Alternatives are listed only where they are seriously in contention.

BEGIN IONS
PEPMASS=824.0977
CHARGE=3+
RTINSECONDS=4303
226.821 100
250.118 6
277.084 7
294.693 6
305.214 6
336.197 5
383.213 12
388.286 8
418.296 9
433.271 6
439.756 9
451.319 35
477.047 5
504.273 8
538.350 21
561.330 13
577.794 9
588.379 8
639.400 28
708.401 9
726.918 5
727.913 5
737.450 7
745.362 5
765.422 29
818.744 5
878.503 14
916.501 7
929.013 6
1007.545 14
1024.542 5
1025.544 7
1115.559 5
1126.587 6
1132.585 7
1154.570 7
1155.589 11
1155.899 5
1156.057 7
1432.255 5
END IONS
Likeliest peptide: [+304.2071]-QQFGLEM[+15.9949]IASENYTSK[+304.2071]
Certainty: 99%
Modified residues: a TMTpro tag on the N-terminus, oxidation on M7 and a TMTpro tag on K16 | Precursor error: +0.2 ppm | Explained intensity: 45% | Observed mass: 2469.271 Da | Order taken from the database: I8-A9, S10-E11, N12-Y13
Peak assignments: y1 (451.32) | y2 (538.35) | y3 (639.40) | y5 (916.50) | y7 (1132.59) | b1 (433.27) | b2 (561.33) | b3 (708.40) | b4 (765.42) | b5 (878.50) | b6 (1007.55) | b7 (1154.57) | y7-NH3 (1115.56) | a7 (1126.59) | int EM[+15.9949] (277.08) | whole tag (305.21)

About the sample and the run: The origin of the sample is Bdellovibrio bacteriovorus HD100. The sample: strain: HD100 and K-12 MG1655; material: cell pellet; genotype: wild type; medium: Ca/HEPES buffer. The sample was digested using trypsin. Recorded on Orbitrap Fusion Lumos.